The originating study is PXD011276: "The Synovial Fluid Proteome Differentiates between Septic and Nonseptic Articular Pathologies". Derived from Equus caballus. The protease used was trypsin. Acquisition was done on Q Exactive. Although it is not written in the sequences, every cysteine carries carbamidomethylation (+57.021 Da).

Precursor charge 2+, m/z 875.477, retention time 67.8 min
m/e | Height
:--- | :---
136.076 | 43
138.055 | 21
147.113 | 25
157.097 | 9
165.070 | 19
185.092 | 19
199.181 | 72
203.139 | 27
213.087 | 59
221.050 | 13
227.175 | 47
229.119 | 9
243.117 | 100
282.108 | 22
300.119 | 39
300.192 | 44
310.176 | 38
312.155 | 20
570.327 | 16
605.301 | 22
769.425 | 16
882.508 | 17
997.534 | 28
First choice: LLSPDVQDIAQFLYK [99%]
Chemical formula: C82H128N18O24
Intensity explained: 66%
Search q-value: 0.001
Source protein: Cytohesin 4 (CYTH4, F6RLV7)
Species: Equus caballus
Neutral mass: 1748.939 Da
Order taken from the database: S3-Q7, A10-Q11, F12-L13
Assigned peaks: 136.076 [immonium Y], 147.113 [y1], 157.097 [int. SP-CO], 185.092 [int. SP], 199.181 [a2], 213.087 [int. PD], 227.175 [b2], 229.119 [int. DI], 282.108 [int. SPD-H2O], 300.119 [int. SPD], 310.176 [y2], 312.155 [int. PDV], 570.327 [y4], 769.425 [y6], 882.508 [y7], 997.534 [y8]